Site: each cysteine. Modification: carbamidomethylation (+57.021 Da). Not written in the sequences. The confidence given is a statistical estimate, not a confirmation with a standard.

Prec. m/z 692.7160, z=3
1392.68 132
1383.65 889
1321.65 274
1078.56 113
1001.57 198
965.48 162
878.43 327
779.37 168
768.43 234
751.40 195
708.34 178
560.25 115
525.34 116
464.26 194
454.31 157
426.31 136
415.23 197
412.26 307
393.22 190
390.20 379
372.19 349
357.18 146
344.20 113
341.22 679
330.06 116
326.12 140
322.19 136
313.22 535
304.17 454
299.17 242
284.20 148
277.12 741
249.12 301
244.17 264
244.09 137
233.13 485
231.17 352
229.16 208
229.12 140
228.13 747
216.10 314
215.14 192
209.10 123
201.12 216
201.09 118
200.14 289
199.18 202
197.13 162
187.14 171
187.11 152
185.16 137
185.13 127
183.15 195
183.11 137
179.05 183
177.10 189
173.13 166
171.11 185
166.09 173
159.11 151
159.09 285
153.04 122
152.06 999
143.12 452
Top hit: IGGILANELSVDEAALHAAVI
Posterior probability: 90%
Modifications: none
Theoretical neutral mass: 2075.1263 Da
Precursor mass error: -0.0 ppm
Neutral mass: 2075.126 Da
Assigned peaks: [(143.12, "a2"), (171.11, "b2"), (200.14, "a3"), (228.13, "b3"), (231.17, "y2"), (284.20, "y3-18"), (299.17, "internal LAN"), (313.22, "a4"), (322.19, "internal ALH"), (341.22, "b4"), (357.18, "internal NEL"), (393.22, "internal AALH"), (412.26, "internal ILAN"), (426.31, "a5"), (454.31, "b5"), (525.34, "b6"), (751.40, "b8-17"), (768.43, "b8")]

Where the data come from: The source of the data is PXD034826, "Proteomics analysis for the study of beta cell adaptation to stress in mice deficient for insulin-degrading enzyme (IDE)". Species sampled: Mus musculus. Experimental condition: strain: NOD; material: pancreatic islets. The sample was digested using trypsin. The measurements were made on timsTOF. Fragment peaks have been charge-reduced to 1+ wherever their charge could be determined.